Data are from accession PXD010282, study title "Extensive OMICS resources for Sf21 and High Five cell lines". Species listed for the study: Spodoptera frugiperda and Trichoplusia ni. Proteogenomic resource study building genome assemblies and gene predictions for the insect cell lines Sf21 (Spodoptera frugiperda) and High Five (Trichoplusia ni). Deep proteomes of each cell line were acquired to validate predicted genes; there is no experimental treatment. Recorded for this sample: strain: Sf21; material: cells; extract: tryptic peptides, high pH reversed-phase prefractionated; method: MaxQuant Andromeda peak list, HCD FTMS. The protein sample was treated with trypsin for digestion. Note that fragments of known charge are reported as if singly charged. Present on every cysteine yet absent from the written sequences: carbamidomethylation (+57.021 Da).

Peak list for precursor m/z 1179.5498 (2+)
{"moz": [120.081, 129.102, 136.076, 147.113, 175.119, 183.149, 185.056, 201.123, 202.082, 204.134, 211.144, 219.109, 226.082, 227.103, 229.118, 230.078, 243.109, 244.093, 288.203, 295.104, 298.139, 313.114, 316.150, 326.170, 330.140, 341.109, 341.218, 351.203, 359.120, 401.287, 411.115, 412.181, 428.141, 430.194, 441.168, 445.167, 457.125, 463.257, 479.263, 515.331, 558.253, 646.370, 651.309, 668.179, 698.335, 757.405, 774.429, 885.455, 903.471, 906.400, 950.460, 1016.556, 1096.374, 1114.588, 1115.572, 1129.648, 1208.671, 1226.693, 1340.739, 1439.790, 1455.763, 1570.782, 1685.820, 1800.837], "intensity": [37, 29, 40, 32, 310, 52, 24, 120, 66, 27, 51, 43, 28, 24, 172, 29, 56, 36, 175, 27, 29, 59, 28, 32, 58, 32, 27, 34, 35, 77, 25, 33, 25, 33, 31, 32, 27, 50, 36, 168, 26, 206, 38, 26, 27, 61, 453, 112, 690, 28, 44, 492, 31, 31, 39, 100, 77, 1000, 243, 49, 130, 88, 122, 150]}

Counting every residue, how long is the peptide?
Peptide length = 20 residues.

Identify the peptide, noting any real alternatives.
VESNQDDDDNPLLEQMNIIR
Conf.: 99%

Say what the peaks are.
y10	1226.693
y7	903.471
y8	1016.556
y6	774.429
y1	175.119
y11	1340.739
y5	646.370
y2	288.203
b2	229.118
y4	515.331
y15	1800.837
y12	1455.763
y14	1685.820
a2	201.123
y7-H2O	885.455
y9	1129.648
y13	1570.782
y10-H2O	1208.671
y3	401.287
internal-SN	202.082
y6-NH3	757.405
internal-SNQ	330.140
internal-NQ	243.109
internal-PL-CO	183.149
internal-PL	211.144
internal-QD	244.093
internal-QDD	359.120
b4-H2O	412.181
b4	430.194
internal-SNQD	445.167
internal-DN	230.078
b3-H2O	298.139
b3	316.150
internal-NII	341.218
b5	558.253